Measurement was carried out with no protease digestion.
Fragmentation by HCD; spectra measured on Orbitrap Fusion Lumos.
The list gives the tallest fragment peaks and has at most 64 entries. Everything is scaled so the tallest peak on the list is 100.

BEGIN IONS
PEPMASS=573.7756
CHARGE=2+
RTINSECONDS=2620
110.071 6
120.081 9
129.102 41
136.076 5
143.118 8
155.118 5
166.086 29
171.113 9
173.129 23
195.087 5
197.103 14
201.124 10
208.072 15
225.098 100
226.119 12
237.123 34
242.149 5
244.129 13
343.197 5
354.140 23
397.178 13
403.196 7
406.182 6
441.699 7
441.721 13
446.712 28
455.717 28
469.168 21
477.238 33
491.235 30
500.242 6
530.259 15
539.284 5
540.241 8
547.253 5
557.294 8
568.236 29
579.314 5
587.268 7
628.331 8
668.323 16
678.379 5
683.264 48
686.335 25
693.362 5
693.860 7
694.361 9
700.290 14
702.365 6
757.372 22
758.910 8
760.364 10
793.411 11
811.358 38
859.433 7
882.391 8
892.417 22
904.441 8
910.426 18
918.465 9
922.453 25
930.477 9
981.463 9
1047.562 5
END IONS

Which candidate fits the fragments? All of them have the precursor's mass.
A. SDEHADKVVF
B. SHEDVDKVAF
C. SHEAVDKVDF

Answer: B

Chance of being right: 99%
Matched peaks: 225.10 b2, 683.26 b6, 811.36 b7, 237.12 y2, 491.24 b9++, 568.24 b5, 166.09 y1, 446.71 b8-H2O++, 455.72 b8++, 922.45 y8, 354.14 b3, 892.42 b8-H2O, 469.17 b4, 910.43 b8, 530.26 y9++, 197.10 a2, 397.18 b7-H2O++, 244.13 int. DK, 793.41 y7, 120.08 immonium F, 171.11 int. VA, 981.46 b9, 143.12 int. VA-CO, 540.24 a5, 904.44 y8-H2O, 110.07 immonium H, 406.18 b7++, 678.38 y6, 343.20 int. VDK, 579.31 y5